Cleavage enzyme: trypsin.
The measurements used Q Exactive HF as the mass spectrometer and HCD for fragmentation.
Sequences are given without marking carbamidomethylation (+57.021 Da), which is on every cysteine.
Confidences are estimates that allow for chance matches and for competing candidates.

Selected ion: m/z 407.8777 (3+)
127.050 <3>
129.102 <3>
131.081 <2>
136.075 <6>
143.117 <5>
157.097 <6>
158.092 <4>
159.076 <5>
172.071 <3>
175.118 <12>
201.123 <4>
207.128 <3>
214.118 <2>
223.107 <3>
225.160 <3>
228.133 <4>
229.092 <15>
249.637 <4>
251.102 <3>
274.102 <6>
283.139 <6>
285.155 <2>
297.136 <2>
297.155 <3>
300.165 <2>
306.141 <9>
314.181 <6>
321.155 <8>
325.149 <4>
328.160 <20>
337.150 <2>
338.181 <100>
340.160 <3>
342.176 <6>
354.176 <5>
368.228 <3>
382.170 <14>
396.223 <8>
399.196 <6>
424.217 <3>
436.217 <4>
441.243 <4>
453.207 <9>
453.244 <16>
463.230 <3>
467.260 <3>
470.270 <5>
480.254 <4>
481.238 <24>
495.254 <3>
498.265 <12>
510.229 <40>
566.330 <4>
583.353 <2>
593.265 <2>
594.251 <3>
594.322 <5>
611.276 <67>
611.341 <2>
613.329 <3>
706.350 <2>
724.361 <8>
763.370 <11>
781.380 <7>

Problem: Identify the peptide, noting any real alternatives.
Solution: VGGNLGITGDYR [near certain]

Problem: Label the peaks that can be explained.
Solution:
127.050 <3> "unassigned"
129.102 <3> "a2"
131.081 <2> "TG-28 internal"
136.075 <6> "imm(Y)"
143.117 <5> "unassigned"
157.097 <6> "b2"
158.092 <4> "y1-17"
159.076 <5> "TG internal"
172.071 <3> "GN internal"
175.118 <12> "y1"
201.123 <4> "unassigned"
207.128 <3> "unassigned"
214.118 <2> "b3"
223.107 <3> "unassigned"
225.160 <3> "unassigned"
228.133 <4> "NL internal"
229.092 <15> "GGN internal"
249.637 <4> "unassigned"
251.102 <3> "unassigned"
274.102 <6> "TGD internal"
283.139 <6> "unassigned"
285.155 <2> "GNL internal"
297.136 <2> "y5-18^2+"
297.155 <3> "unassigned"
300.165 <2> "a4"
306.141 <9> "y5^2+"
314.181 <6> "unassigned"
321.155 <8> "y2-17"
325.149 <4> "unassigned"
328.160 <20> "b4"
337.150 <2> "unassigned"
338.181 <100> "y2"
340.160 <3> "unassigned"
342.176 <6> "GGNL internal"
354.176 <5> "unassigned"
368.228 <3> "unassigned"
382.170 <14> "unassigned"
396.223 <8> "unassigned"
399.196 <6> "unassigned"
424.217 <3> "b5-17"
436.217 <4> "unassigned"
441.243 <4> "b5"
453.207 <9> "y3"
453.244 <16> "unassigned"
463.230 <3> "unassigned"
467.260 <3> "unassigned"
470.270 <5> "a6"
480.254 <4> "b6-18"
481.238 <24> "b6-17"
495.254 <3> "unassigned"
498.265 <12> "b6"
510.229 <40> "y4"
566.330 <4> "unassigned"
583.353 <2> "unassigned"
593.265 <2> "y5-18"
594.251 <3> "y5-17"
594.322 <5> "b7-17"
611.276 <67> "y5"
611.341 <2> "unassigned"
613.329 <3> "unassigned"
706.350 <2> "y6-18"
724.361 <8> "y6"
763.370 <11> "y7-18"
781.380 <7> "y7"

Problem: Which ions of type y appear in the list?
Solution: y1, y2, y3, y4, y5, y6 and y7.